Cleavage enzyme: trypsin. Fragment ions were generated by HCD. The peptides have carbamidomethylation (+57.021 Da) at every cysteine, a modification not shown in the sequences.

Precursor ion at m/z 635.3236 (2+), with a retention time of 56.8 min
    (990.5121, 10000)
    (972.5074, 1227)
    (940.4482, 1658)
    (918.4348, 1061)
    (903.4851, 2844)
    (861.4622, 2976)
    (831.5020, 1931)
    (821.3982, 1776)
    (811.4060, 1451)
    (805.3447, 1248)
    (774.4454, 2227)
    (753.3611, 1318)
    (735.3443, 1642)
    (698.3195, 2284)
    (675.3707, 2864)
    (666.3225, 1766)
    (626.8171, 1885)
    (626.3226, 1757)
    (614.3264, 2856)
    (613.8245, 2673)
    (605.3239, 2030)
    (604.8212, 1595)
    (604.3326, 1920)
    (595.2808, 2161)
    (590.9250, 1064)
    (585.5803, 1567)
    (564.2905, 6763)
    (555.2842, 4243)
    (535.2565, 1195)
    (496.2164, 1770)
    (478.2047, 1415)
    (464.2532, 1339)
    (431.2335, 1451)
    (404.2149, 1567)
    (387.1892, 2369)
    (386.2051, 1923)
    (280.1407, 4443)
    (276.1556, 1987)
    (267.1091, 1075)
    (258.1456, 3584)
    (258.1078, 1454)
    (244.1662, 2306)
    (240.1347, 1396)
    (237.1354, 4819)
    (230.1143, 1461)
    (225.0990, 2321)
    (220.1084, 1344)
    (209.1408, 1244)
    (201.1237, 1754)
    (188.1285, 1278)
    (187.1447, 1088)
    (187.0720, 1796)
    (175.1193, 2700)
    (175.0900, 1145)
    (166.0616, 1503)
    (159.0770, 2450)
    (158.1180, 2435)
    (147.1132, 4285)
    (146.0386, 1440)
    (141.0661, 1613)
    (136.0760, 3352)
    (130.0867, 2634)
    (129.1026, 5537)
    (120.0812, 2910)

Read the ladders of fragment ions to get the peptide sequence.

The precursor sits at m/z 635.3236 with charge 2+, so the neutral mass is 1268.633 Da.

y series, read from the C-terminus, beginning at water plus a proton (19.018):
y1 147.1132: +128.0954 = K
y2 276.1556: +129.0424 = E
y3 404.2149: +128.0593 = Q
y5 604.3326: +200.1177 = tentatively L/I + S, or T + V, order unknown
y6 675.3707: +71.0381 = A
y7 774.4454: +99.0747 = V
y8 903.4851: +129.0397 = E
y9 990.5121: +87.0270 = S
From: last y ion; to: whole peptide (MH+); difference: 279.13 = a stretch of undetermined residues

b-ion ladder, read starting at the N-terminus, from a single proton (1.007):
b ion 280.1407: +279.1334 = a stretch of undetermined residues
b ion 496.2164: +216.0757 = tentatively D + T, or E + S, order unknown
b ion 595.2808: +99.0644 = V
b ion 666.3225: +71.0417 = A
b ion 753.3611: +87.0386 = S

Across the two ladders, b 753.3611 to the complement of y 404.2149: 113.07 = L/I

The steps fix (279.1334 Da)SEVASLQEK, where a mass stands for residues that they leave open. L is written for L/I.

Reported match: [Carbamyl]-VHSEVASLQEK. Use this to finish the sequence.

279.1334: [Carbamyl]-VH, 279.133 by calculation
Peptide mass: 1268.636 Da (calculated).

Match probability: 0.99
Ion assignments:
ion	m/z
y(1)-H2O	129.1026
y(1)-NH3	130.0867
int(AS-H2O)	141.0661
y(1)	147.1132
int(AS)	159.0770
int(SL)	201.1237
int(HS)	225.0990
int(QE-CO)	230.1143
int(QE)	258.1078
y(2)-H2O	258.1456
y(2)	276.1556
b(2)	280.1407
y(3)-H2O	386.2051
y(3)-NH3	387.1892
y(3)	404.2149
b(4)-H2O	478.2047
b(4)	496.2164
y(10)-H2O++	555.2842
y(10)++	564.2905
b(5)	595.2808
y(5)	604.3326
precursor-H2O++	626.3226
precursor-NH3++	626.8171
b(6)	666.3225
y(6)	675.3707
b(7)-H2O	735.3443
b(7)	753.3611
y(7)	774.4454
y(8)	903.4851
y(9)-H2O	972.5074
y(9)	990.5121